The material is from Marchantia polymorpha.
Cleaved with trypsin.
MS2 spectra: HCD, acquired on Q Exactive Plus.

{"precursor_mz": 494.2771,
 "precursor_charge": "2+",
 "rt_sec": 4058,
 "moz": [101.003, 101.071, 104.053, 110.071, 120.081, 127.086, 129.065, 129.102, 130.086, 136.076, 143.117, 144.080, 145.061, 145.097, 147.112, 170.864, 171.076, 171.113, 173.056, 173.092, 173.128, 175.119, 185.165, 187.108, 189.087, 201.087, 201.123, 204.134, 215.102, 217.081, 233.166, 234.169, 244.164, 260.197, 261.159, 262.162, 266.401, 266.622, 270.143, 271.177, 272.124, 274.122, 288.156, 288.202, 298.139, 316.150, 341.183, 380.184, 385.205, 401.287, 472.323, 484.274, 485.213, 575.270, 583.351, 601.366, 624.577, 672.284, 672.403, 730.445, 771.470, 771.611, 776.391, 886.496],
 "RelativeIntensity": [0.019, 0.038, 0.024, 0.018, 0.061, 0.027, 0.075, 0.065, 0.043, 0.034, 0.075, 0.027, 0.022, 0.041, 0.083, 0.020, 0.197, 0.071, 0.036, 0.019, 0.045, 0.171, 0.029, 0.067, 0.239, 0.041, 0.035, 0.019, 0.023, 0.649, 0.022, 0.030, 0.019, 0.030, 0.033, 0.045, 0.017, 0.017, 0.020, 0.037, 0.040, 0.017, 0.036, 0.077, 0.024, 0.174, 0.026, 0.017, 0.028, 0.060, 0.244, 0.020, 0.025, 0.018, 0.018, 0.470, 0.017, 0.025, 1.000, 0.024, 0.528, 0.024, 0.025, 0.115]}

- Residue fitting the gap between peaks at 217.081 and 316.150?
  The interval measures 99.069 and matches valine (V), residue mass 99.068.

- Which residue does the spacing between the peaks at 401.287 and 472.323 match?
  Observed difference: 71.036. Matching residue: alanine (A). Residue mass: 71.037.

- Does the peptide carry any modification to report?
  None to report.

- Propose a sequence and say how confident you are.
  TDVAEALLR (confidence 99%)

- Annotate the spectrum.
  175.119 y1, 288.202 y2, 401.287 y3, 472.323 y4, 601.366 y5, 672.403 y6, 771.470 y7, 886.496 y8, 217.081 b2, 316.150 b3, 271.177 y2-17, 583.351 y5-18, 298.139 b3-18, 189.087 a2, 288.156 a3, 143.117 int(VA-28), 171.113 int(VA), 173.092 int(AE-28), 187.108 int(DV-28), 201.087 int(AE), 215.102 int(DV), 272.124 int(AEA), 385.205 int(AEAL)

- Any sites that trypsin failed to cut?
  Zero missed sites.

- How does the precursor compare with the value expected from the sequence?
  The error is 0.0 ppm relative to the theoretical m/z of 494.2771.

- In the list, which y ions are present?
  y1, y2, y3, y4, y5, y6, y7 and y8.

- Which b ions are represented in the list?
  b2 and b3.